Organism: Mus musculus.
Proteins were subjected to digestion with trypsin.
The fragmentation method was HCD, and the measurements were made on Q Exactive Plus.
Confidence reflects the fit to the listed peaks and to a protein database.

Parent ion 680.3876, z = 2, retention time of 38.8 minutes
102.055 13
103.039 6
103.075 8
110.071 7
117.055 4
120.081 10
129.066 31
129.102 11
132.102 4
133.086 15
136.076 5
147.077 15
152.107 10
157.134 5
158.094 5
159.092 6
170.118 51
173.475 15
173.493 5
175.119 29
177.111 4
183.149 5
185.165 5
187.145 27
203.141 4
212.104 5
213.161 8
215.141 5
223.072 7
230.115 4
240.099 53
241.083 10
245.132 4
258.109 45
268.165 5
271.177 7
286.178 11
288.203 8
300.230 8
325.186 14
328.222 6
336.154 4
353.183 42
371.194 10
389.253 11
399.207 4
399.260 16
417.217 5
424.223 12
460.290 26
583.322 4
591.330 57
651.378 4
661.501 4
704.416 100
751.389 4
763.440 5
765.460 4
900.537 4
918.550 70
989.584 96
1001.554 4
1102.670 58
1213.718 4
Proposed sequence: EQLAK[+86.0368]LMATLR
Match confidence: probable, 90%
Competing matches: none close
Mass error: +1.1 ppm | Explained intensity: 71% | Bond coverage: 9 of 10 | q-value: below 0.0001 | Organism: Mus musculus | Measured neutral mass: 1358.761 Da
Assignments:
* 102.055 = a1
* 158.094 = y1-NH3
* 175.119 = y1
* 187.145 = int TL-CO
* 215.141 = int TL
* 230.115 = a2
* 240.099 = b2-H2O
* 241.083 = b2-NH3
* 245.132 = int LM
* 258.109 = b2
* 271.177 = y2-NH3
* 286.178 = int AK[+86.0368]
* 288.203 = y2
* 300.230 = int K[+86.0368]L-CO
* 328.222 = int K[+86.0368]L
* 353.183 = b3-H2O
* 371.194 = b3
* 389.253 = y3
* 399.260 = int LAK[+86.0368]
* 417.217 = int LMAT
* 424.223 = b4-H2O
* 460.290 = y4
* 591.330 = y5
* 704.416 = y6
* 900.537 = y7-H2O
* 918.550 = y7
* 989.584 = y8
* 1102.670 = y9